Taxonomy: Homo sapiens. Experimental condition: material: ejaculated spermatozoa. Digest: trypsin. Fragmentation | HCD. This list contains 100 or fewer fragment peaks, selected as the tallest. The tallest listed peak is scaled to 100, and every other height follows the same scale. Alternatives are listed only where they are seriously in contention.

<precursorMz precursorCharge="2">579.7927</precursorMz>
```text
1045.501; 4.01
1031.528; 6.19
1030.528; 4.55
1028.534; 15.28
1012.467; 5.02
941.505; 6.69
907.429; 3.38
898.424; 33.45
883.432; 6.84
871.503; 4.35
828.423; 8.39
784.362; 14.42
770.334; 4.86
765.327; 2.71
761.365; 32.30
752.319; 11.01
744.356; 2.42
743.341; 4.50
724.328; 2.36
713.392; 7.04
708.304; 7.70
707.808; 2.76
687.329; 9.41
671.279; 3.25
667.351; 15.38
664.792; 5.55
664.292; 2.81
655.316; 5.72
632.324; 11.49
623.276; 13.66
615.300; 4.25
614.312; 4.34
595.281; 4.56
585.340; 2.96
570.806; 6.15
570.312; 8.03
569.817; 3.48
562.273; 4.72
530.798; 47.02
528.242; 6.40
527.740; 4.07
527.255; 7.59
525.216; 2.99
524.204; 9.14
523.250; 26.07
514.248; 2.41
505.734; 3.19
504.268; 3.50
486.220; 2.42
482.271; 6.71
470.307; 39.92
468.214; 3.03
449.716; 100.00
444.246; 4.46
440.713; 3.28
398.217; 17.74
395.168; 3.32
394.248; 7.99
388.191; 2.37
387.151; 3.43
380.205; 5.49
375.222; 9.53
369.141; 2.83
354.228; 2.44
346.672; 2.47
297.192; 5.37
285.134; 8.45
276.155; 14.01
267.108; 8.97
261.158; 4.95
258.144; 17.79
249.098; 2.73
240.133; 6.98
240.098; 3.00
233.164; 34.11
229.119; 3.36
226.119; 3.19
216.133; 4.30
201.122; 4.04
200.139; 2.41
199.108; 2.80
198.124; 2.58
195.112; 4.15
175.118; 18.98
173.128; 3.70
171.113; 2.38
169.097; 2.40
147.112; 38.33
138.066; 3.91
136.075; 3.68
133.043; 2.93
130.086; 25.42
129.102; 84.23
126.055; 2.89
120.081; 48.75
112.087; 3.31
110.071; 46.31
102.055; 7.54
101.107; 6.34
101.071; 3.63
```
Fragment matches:
mz,ion
147.112,y1
276.155,y2
375.222,y3
504.268,y4
632.324,y5
761.365,y6
898.424,y7
449.716,y7^2
1045.501,y8
523.250,y8^2
261.158,b2
398.217,b3
527.255,b4
655.316,b5
784.362,b6
883.432,b7
1012.467,b8
129.102,y1-H2O
130.086,y1-NH3
258.144,y2-H2O
614.312,y5-H2O
615.300,y5-NH3
440.713,y7-H2O^2
514.248,y8-H2O^2
380.205,b3-H2O
233.164,a2
201.122,EV-CO internal
229.119,EV internal
249.098,HE-H2O internal
267.108,HE internal
285.134,FH internal
369.141,EQE-H2O internal
387.151,EQE internal
395.168,HEQ internal
486.220,EQEV internal
101.071,imm Q
101.107,imm K
102.055,imm E
110.071,imm H
120.081,imm F
Peptide candidates:
1. LFHEQEVEK (99%)
Intensity explained: 63%; Bonds covered: 8 of 8; Protein match: Armadillo repeat-containing protein 3 (ARMC3, Q5W041); Species: Homo sapiens